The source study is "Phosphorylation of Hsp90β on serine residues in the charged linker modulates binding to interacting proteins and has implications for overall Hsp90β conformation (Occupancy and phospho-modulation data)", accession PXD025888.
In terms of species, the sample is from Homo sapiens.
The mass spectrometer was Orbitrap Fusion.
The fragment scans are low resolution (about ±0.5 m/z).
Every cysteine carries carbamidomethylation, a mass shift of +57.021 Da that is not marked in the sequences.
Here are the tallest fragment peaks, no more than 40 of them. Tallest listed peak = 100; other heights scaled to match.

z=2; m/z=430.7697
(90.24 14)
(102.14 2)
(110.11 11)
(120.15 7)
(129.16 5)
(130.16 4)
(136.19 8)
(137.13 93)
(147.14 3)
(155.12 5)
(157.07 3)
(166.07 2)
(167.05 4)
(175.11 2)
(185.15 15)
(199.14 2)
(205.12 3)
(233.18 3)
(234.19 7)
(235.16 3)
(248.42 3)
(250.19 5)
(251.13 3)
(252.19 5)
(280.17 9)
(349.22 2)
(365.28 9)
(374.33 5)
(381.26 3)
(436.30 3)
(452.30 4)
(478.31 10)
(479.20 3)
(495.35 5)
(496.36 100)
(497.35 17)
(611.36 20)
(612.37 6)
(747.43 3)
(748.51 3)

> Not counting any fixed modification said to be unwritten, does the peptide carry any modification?
Yes, the peptide bears a heavy SILAC label on K2 and a heavy SILAC label on R7.

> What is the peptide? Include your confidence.
1. LK(+8.01)DPTLR(+10.01): 0.99

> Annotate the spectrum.
y1-H2O 167.05
y1 185.15
b2-NH3 233.18
b2 250.19
y2-H2O 280.17
b3 365.28
y6^2+ 374.33
y3-H2O 381.26
y4-H2O 478.31
y4-H2O 13C 479.20
y4 496.36
y4 13C 497.35
y5 611.36
y5 13C 612.37
y6 747.43

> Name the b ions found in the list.
b2 and b3.

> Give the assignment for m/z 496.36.
At m/z 496.36: y4, corresponding to the last 4 residues (PTLR), charge 1+.